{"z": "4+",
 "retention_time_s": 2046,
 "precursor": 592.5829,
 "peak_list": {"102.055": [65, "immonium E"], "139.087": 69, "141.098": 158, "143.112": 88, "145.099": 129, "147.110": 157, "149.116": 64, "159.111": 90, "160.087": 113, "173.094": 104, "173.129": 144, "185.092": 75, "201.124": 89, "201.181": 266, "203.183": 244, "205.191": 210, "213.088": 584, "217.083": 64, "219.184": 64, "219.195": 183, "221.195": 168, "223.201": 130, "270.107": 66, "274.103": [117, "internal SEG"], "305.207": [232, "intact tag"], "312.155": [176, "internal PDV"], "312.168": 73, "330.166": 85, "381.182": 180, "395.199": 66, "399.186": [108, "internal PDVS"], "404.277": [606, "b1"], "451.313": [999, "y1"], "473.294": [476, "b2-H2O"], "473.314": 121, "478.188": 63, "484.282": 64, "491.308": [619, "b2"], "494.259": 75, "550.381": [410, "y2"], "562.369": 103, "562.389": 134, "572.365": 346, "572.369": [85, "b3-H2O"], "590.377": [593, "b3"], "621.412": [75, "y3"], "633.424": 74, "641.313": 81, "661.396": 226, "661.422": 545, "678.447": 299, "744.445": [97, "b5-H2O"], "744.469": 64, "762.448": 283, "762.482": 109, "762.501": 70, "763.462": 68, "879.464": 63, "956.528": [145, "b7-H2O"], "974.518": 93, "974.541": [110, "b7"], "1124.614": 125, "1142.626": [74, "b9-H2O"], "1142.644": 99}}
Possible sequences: {"[iTRAQ8plex]-VSVATPDVSLEASEGAVK[iTRAQ8plex]": "99%"}
Modifications: an iTRAQ 8-plex tag on the N-terminus and an iTRAQ 8-plex tag on K18 | Chemical formula: C89[13C]14H175N25[15N]2O35 | Mass error: -5.5 ppm | Backbone bonds with an ion: 7 of 17 | Protein match: AHNAK nucleoprotein (Ahnak, E9Q616) | Protein positions: 5165-5182 | Protein's organism: Mus musculus | Order not shown by the fragments: A4-D7, V8-G15

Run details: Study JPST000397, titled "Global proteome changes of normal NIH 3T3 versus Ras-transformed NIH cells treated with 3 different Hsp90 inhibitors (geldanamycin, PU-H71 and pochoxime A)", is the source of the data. organism=Mus musculus. Conditions of this sample: material: cultured fibroblast cells; time: 24 h treatment; medium: DMEM with 10% fetal bovine serum; mixed in run: normal NIH-3T3 and Ras-transformed NIH-3T3 cells treated with vehicle (DMSO), geldanamycin, PU-H71 or pochoxime A. The enzyme used for digestion was trypsin. Run on TripleTOF 5600.